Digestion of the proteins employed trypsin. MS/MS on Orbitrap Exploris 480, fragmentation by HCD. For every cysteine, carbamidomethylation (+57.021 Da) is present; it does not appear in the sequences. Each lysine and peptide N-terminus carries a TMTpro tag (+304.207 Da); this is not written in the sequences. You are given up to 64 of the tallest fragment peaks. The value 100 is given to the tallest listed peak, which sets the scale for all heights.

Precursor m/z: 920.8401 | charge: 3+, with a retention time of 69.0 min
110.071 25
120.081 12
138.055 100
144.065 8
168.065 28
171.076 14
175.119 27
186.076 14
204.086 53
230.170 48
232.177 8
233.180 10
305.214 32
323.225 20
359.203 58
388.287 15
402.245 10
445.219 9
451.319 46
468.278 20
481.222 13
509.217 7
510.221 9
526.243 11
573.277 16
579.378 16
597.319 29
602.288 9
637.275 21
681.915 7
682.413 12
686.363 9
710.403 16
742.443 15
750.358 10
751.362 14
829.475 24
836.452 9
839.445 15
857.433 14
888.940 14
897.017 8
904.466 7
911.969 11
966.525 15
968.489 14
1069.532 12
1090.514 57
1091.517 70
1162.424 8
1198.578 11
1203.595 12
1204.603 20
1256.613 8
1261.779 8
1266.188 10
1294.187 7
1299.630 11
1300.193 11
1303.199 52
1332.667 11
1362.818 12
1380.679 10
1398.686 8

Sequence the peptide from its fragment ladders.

Given a precursor m/z of 920.8401 and a charge of 3+, the neutral mass equals 2759.498 Da.

Reading from the C-terminal end, the y series starts at water plus a proton (19.018):
y1 451.319: +432.301 = K(+304.21)
y2 579.378: +128.059 = Q
y3 742.443: +163.065 = Y
y4 829.475: +87.032 = S
y5 1261.779: +432.304 = K(+304.21)
y6 1362.818: +101.039 = T
Subtracting the last y ion from MH+: 1397.69 = a gap, left open

b ions, from the N-terminus, starting at a proton (1.007):
b1 468.278: +467.271 = Y with the terminal +304.21
b2 597.319: +129.041 = E
b3 710.403: +113.084 = L/I
b4 839.445: +129.042 = E
b5 968.489: +129.044 = E
b6 1069.532: +101.043 = T
b7 1198.578: +129.046 = E
b8 1299.630: +101.052 = T
b9 1398.686: +99.056 = V

We match the spectrum to YEIEETETVTKSYQK, calculated mass 2759.505 Da. The masses do not tell L from I, so that choice is not read from the ladders.

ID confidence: 0.99
Marked peaks: 451.32 y1; 579.38 y2; 742.44 y3; 829.48 y4; 1261.78 y5; 1362.82 y6; 681.92 y6^2; 897.02 y10^2; 468.28 b1; 597.32 b2; 710.40 b3; 839.45 b4; 968.49 b5; 1069.53 b6; 1198.58 b7; 1299.63 b8; 1398.69 b9; 966.53 b11^2; 1380.68 b9-H2O; 682.41 a3; 305.21 tag ion